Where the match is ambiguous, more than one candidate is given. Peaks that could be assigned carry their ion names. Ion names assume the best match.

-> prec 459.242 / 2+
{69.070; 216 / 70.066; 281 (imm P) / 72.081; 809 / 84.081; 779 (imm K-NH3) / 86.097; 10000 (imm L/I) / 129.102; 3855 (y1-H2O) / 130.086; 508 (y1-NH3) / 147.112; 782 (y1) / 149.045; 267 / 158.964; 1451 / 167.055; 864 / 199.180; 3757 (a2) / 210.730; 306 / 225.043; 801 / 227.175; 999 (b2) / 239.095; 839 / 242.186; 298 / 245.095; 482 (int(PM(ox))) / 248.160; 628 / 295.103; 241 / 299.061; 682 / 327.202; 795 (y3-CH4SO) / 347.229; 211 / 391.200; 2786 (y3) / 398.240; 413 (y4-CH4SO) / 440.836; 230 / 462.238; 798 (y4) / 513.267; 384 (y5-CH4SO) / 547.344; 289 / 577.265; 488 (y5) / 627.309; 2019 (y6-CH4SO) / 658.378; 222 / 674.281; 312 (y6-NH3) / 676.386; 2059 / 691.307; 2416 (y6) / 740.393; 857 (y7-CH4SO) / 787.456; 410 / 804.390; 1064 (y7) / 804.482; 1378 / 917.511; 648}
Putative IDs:
1. ILNDAPM(ox)K [high]
Modified residues: oxidation on M7
Formula: C39H68N10O13S
Theoretical neutral mass: 916.4688 Da
Explained intensity: 72%
Cleavages seen: 6 of 7
Protein: (R)-citramalate synthase (cimA, A0A060HCK4)
Protein positions: 396-403
Residues whose order the peaks leave open: P6-M7

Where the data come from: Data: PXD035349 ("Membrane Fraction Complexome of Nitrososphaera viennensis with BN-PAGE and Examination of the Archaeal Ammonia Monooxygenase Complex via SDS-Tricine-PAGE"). Organism of origin: Nitrososphaera viennensis EN76. Experimental condition: strain: EN76; material: membrane fraction; medium: freshwater medium with ammonium chloride and pyruvate; setting: continuous bioreactor culture; extract: n-dodecyl-beta-D-maltoside solubilised membrane proteins, gel bands. The digest was prepared with trypsin. Spectra were acquired on Q Exactive HF. Peaks come from MaxQuant's processed lists, in which most multiply charged fragments are given as 1+.